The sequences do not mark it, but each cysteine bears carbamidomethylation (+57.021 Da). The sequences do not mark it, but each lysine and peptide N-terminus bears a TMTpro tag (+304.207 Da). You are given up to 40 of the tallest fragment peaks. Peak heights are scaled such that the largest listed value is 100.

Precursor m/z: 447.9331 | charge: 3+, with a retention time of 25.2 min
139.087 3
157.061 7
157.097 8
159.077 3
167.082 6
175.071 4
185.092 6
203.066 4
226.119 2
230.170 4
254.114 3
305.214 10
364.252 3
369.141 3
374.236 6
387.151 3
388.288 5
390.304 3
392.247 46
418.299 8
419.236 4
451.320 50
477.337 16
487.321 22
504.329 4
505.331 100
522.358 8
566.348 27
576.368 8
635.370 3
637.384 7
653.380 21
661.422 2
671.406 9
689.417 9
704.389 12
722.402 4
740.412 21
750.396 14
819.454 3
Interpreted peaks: 505.331 [b2] | 451.320 [y1] | 392.247 [b1] | 566.348 [y2] | 487.321 [b2-H2O] | 653.380 [y3] | 740.412 [y4] | 477.337 [a2] | 305.214 [whole tag] | 671.406 [b4-H2O] | 689.417 [b4] | 157.097 [internal PS-CO] | 157.061 [internal SS-H2O] | 167.082 [internal PS-H2O] | 185.092 [internal PS] | 419.236 [y5++] | 203.066 [internal SD] | 722.402 [y4-H2O] | 175.071 [internal SS] | 635.370 [y3-H2O] | 364.252 [a1] | 819.454 [y5-H2O] | 387.151 [internal PSSD] | 661.422 [a4]
Interpretation: SLPSSDK
Est. probability: 0.99
Elemental formula: C46[13C]14H102N10[15N]4O19
Mass error: -1.6 ppm
Cleavages seen: 6 of 6
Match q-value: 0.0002
Measured neutral mass: 1340.777 Da

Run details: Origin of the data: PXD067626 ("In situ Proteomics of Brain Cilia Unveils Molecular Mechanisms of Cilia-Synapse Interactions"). The biological source of the sample is Mus musculus. Sample details: extract: streptavidin-enriched biotinylated proteins; fraction: fraction 6. Digest: trypsin. Fragmentation was carried out by HCD.